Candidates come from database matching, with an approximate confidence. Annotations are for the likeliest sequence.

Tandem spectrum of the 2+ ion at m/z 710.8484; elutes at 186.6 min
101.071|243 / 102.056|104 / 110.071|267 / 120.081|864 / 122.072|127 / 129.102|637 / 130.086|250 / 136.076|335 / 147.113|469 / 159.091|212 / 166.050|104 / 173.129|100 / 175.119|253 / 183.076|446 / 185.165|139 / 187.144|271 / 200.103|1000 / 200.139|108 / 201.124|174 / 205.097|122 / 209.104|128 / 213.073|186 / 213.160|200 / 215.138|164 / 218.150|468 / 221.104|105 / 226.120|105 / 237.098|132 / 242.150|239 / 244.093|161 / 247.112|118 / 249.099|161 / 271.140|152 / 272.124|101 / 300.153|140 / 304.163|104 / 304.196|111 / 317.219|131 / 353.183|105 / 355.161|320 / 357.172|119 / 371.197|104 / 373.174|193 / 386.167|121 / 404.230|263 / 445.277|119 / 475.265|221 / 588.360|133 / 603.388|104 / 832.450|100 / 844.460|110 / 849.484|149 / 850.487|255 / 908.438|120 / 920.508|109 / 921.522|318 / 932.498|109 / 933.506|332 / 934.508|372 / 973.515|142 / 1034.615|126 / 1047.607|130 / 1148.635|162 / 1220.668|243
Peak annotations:
- imm. Q, 101.071
- imm. E, 102.056
- imm. F, 120.081
- y1-H2O, 129.102
- y1-NH3, 130.086
- y1, 147.113
- imm. W, 159.091
- y2-H2O, 200.139
- y2-NH3, 201.124
- b2, 205.097
- y2, 218.150
- y3, 404.230
- y4, 475.265
- y7, 844.460
- y8, 973.515
Interpretation: FGNEEQQLAWAK 0.99
Mods: none; Error: +2.8 ppm; Share of listed intensity explained: 32%; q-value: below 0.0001
Probable co-eluting peptide: AQADLAYQLQVAK [z=2] - b2 200.103, b3 271.140, y3 317.219, b4 386.167, y4 445.277, y7 849.484, y10 1148.635

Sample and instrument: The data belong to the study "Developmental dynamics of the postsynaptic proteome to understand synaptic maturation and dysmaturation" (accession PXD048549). Species listed for the study: Callithrix jacchus and Mus musculus. Experimental condition: health: normal; time: adult; extract: postsynaptic density fraction. Proteolytic enzyme: trypsin. How were the spectra acquired? On Q Exactive HF-X, using HCD.